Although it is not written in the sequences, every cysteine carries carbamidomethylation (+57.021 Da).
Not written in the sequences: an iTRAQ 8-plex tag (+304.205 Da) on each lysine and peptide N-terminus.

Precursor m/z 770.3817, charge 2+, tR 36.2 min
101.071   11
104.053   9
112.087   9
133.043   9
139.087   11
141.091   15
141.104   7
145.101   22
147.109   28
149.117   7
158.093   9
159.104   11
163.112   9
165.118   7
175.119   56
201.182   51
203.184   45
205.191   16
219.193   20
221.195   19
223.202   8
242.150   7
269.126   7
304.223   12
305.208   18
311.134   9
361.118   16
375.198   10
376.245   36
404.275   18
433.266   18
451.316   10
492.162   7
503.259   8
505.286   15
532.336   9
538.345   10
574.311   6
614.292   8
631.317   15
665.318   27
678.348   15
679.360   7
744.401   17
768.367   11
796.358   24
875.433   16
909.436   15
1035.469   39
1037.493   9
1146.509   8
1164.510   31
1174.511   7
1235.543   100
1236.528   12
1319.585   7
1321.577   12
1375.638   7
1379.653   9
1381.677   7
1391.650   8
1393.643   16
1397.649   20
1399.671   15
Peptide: AECMLQQAER
Posterior probability: 99%
Competing matches: none
Modifications: only the fixed ones
Calculated mass: 1538.7488 Da
Share of listed intensity explained: 37%
Bonds covered: 8 of 9
Precursor neutral mass: 1538.749 Da
Residues whose order the peaks leave open: A8-E9
Identified fragments: 101.071 -> imm Q | 104.053 -> imm M | 112.087 -> imm R-17 | 133.043 -> imm C(cam) | 158.093 -> y1-17 | 175.119 -> y1 | 375.198 -> y3 | 376.245 -> b1 | 503.259 -> y4 | 505.286 -> b2 | 614.292 -> y5-17 | 631.317 -> y5 | 665.318 -> b3 | 744.401 -> y6 | 768.367 -> a4 | 796.358 -> b4 | 875.433 -> y7 | 909.436 -> b5 | 1035.469 -> y8 | 1037.493 -> b6 | 1146.509 -> y9-18 | 1164.510 -> y9

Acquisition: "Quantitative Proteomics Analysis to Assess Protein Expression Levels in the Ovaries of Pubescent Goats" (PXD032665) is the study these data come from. Species: Capra hircus. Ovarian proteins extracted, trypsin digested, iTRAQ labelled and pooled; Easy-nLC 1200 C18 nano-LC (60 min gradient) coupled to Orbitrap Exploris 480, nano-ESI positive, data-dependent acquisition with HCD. Digest: trypsin.